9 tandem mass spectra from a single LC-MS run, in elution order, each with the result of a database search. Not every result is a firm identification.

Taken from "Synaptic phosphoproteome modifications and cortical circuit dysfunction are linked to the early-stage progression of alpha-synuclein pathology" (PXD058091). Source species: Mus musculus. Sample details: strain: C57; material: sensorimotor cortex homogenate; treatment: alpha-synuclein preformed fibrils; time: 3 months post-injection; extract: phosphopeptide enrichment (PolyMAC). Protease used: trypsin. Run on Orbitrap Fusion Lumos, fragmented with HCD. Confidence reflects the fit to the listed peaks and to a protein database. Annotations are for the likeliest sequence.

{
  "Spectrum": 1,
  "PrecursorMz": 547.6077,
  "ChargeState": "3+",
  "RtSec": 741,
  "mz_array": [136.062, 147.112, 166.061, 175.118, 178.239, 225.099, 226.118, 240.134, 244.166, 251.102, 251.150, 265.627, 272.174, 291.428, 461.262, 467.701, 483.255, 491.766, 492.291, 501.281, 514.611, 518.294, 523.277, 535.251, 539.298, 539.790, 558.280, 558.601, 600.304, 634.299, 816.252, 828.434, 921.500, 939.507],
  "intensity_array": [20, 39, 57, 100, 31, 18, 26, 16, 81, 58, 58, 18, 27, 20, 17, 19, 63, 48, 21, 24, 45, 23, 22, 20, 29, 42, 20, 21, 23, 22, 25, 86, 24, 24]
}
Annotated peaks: {"147.112": "y1", "244.166": "y2", "251.150": "b4²⁺", "265.627": "y5²⁺", "483.255": "b9-NH3²⁺", "491.766": "b9²⁺", "501.281": "b4"}
Likeliest peptide: TRRSGSHLSEDNGPK
How sure: doubtful, 35%
Precursor neutral mass: 1639.801 Da

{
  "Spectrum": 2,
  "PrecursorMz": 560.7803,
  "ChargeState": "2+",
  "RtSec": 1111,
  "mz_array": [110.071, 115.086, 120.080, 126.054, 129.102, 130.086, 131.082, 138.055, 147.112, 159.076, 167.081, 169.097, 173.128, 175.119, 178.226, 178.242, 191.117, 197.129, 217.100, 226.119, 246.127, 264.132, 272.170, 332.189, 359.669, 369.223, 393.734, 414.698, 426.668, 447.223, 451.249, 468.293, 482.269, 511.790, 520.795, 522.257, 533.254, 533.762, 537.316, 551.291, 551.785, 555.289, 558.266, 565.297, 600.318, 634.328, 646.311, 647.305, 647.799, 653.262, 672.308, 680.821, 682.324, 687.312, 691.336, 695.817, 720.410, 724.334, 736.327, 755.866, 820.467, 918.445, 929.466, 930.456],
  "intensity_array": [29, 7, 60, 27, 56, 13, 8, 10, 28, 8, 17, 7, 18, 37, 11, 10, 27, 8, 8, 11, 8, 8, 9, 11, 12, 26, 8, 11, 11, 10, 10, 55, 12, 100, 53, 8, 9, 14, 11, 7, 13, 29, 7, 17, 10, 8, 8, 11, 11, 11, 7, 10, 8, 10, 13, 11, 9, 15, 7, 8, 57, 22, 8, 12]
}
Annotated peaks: {"169.097": "b2-NH3", "175.119": "y1", "272.170": "y2", "359.669": "y6-H2O²⁺", "468.293": "y4", "511.790": "precursor-H3PO4²⁺", "537.316": "y5-H3PO4", "555.289": "b6-H3PO4", "653.262": "b6", "736.327": "y6"}
Likeliest peptide: KGAQTS(+79.97)PVPR
How sure: tentative, 55%
Precursor neutral mass: 1119.546 Da

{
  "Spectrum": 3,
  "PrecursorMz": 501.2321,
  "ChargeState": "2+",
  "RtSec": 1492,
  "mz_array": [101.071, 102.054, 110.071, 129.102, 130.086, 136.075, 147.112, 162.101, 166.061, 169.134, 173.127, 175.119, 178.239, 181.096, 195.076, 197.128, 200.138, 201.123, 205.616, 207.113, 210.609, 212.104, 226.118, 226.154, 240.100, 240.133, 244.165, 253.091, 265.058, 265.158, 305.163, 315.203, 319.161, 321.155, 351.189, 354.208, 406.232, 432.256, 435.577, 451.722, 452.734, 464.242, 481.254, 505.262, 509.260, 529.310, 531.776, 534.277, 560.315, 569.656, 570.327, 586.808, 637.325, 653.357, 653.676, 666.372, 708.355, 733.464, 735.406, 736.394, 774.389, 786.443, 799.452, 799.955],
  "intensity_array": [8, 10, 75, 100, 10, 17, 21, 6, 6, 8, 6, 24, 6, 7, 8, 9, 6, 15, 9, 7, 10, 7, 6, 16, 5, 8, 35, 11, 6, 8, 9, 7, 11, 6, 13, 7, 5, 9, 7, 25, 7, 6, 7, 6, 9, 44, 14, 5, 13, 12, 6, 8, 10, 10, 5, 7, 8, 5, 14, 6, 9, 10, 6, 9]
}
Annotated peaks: -
Likeliest peptide: unassigned
Precursor neutral mass: 1000.450 Da

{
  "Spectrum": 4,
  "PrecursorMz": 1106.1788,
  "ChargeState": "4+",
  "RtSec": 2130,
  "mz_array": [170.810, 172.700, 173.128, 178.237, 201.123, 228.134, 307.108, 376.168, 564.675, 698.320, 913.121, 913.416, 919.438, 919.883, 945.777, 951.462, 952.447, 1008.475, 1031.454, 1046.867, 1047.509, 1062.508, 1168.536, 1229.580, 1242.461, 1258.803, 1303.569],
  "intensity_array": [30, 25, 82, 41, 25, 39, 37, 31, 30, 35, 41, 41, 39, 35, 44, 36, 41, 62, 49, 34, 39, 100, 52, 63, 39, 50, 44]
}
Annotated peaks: -
Likeliest peptide: none found
Precursor neutral mass: 4420.686 Da

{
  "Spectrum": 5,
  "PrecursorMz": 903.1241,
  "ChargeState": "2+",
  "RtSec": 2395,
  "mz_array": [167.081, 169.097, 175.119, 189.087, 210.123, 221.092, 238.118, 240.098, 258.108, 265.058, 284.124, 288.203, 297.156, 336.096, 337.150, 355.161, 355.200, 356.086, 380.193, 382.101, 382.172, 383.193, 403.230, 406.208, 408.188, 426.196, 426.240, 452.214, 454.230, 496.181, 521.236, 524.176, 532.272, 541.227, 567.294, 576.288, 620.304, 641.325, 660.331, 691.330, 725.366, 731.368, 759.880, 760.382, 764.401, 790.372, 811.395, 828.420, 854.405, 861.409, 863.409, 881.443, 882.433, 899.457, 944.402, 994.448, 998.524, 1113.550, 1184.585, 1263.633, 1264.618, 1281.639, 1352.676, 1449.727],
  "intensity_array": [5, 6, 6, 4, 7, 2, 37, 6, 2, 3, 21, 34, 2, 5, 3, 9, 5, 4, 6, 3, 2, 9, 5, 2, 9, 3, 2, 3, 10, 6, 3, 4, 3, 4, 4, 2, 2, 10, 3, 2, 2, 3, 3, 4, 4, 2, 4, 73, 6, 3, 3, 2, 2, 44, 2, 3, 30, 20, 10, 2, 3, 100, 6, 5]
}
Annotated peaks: -
Likeliest peptide: no reliable match
Precursor neutral mass: 1804.234 Da

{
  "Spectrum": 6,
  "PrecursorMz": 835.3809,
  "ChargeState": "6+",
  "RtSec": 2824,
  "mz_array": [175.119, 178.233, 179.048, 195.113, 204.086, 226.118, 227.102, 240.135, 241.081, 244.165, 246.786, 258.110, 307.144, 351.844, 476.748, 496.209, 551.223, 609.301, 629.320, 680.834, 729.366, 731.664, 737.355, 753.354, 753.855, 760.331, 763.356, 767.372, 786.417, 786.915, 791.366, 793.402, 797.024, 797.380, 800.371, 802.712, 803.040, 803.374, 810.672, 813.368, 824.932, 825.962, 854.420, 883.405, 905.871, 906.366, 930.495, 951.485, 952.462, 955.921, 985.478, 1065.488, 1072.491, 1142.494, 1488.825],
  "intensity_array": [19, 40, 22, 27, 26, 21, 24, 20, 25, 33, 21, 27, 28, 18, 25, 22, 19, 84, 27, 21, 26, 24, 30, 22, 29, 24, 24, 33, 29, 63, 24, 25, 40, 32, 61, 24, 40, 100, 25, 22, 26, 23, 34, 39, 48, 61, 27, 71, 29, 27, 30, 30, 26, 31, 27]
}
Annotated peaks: -
Likeliest peptide: unidentified
Precursor neutral mass: 5006.242 Da

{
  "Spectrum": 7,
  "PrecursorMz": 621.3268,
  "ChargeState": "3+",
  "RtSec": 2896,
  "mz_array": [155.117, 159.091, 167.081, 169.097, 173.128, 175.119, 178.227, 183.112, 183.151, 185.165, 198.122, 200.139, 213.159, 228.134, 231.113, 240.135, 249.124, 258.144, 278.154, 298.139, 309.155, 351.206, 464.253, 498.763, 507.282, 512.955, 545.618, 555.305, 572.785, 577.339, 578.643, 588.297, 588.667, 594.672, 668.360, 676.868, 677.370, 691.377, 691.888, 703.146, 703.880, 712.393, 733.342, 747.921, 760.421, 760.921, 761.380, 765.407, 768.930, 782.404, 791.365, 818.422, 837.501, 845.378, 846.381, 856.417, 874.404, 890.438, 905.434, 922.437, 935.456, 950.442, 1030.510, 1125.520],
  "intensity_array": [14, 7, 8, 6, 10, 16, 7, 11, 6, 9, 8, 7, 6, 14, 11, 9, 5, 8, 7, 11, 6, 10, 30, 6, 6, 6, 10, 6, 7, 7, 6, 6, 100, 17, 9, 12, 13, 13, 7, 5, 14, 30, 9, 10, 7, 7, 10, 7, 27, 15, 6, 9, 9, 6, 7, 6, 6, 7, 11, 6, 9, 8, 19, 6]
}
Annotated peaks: {"175.119": "y1", "200.139": "a3", "228.134": "b3", "298.139": "int PEA", "351.206": "y6²⁺", "464.253": "y8²⁺", "498.763": "y9-H3PO4²⁺", "545.618": "y14³⁺", "578.643": "y15³⁺", "588.667": "precursor-H3PO4³⁺", "676.868": "y12-H3PO4²⁺", "677.370": "y12-H3PO4²⁺ isotope", "712.393": "y13-H3PO4²⁺", "761.380": "y13²⁺", "768.930": "y14-H3PO4²⁺"}
Likeliest peptide: AGVLASLRS(+79.97)PEAEAVRR
How sure: fairly confident, 90%
Matched intensity: 43%
Precursor neutral mass: 1860.959 Da
Order not shown by the fragments: A1-G2, A5-S9, P10-E11, A12-R16

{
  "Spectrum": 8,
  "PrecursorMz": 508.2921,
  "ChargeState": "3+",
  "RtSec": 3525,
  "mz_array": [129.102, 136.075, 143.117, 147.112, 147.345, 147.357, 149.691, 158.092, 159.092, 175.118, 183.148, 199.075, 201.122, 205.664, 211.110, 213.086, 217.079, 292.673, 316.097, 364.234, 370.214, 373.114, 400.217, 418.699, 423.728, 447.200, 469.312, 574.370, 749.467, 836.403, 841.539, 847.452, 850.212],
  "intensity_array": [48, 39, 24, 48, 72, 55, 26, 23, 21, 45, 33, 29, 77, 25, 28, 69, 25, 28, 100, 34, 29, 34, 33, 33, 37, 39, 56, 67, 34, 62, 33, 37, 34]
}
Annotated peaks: -
Likeliest peptide: none found
Precursor neutral mass: 1521.854 Da

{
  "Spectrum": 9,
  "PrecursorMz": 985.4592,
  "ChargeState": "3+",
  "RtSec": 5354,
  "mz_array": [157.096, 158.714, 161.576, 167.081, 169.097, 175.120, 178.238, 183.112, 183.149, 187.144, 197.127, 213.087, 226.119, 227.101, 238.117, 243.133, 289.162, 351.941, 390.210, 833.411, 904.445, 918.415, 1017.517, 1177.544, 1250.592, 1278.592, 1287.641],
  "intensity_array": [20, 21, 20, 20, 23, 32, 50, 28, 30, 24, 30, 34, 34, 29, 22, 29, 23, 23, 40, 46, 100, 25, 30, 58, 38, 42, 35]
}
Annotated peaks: {"157.096": "int VG", "175.120": "y1", "187.144": "a2", "197.127": "b2-H2O", "390.210": "y4", "833.411": "y8", "904.445": "y9", "1017.517": "y10", "1177.544": "y11", "1278.592": "y12"}
Likeliest peptide: TLQLLNVGEEDDGEYTC(+57.02)LAENSLGSAR
How sure: fairly confident, 90%
Matched intensity: 47%
Precursor neutral mass: 2953.356 Da
Order not shown by the fragments: T1-Y15, E20-L23, G24-A26